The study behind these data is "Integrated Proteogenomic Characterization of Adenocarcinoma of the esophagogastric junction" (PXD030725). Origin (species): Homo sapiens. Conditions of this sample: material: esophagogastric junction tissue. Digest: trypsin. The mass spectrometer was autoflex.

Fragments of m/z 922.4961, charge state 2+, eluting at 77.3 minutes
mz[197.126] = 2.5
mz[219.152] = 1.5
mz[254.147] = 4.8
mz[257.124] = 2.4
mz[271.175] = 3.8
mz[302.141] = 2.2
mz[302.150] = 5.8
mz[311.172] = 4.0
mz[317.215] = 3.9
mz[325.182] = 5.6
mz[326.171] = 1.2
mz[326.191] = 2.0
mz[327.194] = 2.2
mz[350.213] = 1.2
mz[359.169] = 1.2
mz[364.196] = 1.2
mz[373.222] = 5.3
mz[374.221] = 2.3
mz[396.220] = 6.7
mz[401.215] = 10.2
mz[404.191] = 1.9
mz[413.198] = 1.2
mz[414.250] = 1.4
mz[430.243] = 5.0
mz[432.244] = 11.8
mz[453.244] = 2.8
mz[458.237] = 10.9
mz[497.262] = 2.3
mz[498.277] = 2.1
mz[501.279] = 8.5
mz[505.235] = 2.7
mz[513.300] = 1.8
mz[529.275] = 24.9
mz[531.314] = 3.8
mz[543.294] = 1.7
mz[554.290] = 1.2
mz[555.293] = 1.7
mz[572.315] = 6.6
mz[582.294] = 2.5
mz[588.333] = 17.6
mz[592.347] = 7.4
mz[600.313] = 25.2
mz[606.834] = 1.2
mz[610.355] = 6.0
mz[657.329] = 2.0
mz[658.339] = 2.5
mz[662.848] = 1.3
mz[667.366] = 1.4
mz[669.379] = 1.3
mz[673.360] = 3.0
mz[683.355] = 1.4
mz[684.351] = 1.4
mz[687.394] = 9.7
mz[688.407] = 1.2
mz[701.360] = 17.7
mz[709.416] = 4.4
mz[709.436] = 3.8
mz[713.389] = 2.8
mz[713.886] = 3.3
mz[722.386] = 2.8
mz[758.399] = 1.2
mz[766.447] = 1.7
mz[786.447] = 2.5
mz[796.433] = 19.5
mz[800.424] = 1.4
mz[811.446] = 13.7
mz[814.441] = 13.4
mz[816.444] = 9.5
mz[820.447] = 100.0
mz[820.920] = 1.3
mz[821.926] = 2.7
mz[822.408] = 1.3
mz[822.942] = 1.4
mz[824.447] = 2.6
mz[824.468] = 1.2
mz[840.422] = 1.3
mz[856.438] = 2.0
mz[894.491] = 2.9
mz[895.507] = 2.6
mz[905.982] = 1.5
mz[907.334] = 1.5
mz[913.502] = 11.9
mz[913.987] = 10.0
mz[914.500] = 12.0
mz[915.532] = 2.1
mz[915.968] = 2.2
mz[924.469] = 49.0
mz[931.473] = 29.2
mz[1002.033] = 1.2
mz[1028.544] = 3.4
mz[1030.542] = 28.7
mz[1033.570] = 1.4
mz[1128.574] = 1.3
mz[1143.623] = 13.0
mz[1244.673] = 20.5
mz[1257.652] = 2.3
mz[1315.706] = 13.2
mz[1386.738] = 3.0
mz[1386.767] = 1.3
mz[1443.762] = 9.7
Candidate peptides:
1) GFPVGAATLVDEVGVDVAK, 99%
Modifications: none
Error: +2.7 ppm
Explained intensity: 75%
Bond coverage: 15 of 18
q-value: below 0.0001
Species: Homo sapiens
Cleavage: one end was not made by the enzyme
Stretches of unproven order: G1-F2, V17-K19
Peak labels: 317.215 is y3, 432.244 is y4, 531.314 is y5, 588.333 is y6, 687.394 is y7, 816.444 is y8, 931.473 is y9, 1030.542 is y10, 1143.623 is y11, 572.315 is y11^2, 1244.673 is y12, 1315.706 is y13, 1386.738 is y14, 1443.762 is y15, 722.386 is y15^2, 820.447 is y17^2, 302.150 is b3, 401.215 is b4, 458.237 is b5, 529.275 is b6, 600.313 is b7, 701.360 is b8, 814.441 is b9, 913.502 is b10, 1028.544 is b11, 513.300 is y5-H2O, 713.389 is y15-H2O^2, 811.446 is y17-H2O^2, 582.294 is b7-H2O, 683.355 is b8-H2O, 796.433 is b9-H2O, 895.507 is b10-H2O, 373.222 is a4, 430.243 is a5, 501.279 is a6, 673.360 is a8, 786.447 is a9, 913.987 is precursor-NH3^2, 197.126 is int PV, 254.147 is int PVG, 396.220 is int PVGAA, 713.886 is y15-H2O^2 iso1, 914.500 is b10 iso1